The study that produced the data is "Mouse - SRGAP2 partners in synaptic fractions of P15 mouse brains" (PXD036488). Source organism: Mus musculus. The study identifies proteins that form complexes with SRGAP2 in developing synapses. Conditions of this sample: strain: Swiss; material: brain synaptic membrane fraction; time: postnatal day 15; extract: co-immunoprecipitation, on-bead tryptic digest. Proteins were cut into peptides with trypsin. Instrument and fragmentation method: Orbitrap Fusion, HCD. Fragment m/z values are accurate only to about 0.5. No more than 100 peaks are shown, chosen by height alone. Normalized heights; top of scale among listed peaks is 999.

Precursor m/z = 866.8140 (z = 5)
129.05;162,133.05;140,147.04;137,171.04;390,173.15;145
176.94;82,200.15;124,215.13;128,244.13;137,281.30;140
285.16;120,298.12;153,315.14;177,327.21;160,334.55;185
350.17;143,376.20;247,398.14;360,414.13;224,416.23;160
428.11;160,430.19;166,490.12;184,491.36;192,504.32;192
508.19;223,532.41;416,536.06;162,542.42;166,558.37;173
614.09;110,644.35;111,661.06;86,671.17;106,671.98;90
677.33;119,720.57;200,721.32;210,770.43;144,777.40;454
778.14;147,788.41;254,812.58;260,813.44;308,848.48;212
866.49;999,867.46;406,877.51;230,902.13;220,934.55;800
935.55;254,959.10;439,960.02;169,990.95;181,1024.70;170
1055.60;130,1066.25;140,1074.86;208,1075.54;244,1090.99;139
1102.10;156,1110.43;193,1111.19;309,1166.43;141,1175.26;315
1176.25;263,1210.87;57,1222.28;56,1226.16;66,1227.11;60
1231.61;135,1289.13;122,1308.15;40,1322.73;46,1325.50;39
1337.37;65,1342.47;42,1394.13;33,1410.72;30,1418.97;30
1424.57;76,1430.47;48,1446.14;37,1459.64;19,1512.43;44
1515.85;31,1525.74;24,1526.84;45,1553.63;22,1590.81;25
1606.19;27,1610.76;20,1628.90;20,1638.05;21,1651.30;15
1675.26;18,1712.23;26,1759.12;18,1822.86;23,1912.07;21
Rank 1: SFN[Deamidated]NHRPM[Oxidation]DPEVIAQDIEATMNSALNELQELERQSSAK (confidence 35%) / SFNNHRPM[Oxidation]DPEVIAQDIEATMNSALNELQELERQ[Deamidated]SSAK (confidence 25%) / SFNNHRPM[Oxidation]DPEVIAQDIEATMN[Deamidated]SALNELQELERQSSAK (confidence 15%) / SFNN[Deamidated]HRPM[Oxidation]DPEVIAQDIEATMNSALNELQELERQSSAK (confidence 10%)
Too few site-determining ions to place the modification firmly.
Species: Mus musculus
Fragment assignments (top candidate): y1-H2O (129.05), y1 (147.04), y2-H2O (200.15), b3 (350.17), b7++ (428.11), b12++ (721.32), y7-NH3 (788.41), b14++ (813.44), b15++ (877.51), y16++ (902.13), y17++ (959.10), y18++ (1024.70), y19-H2O++ or y29-H2O+++ (1066.25), y19++ (1074.86), y20++ (1110.43), y21++ (1175.26), y22++ (1231.61), y23++ (1289.13), b23++ (1308.15), b11-NH3 (1325.50), b11 (1342.47), b12-NH3 (1424.57), a13 (1526.84)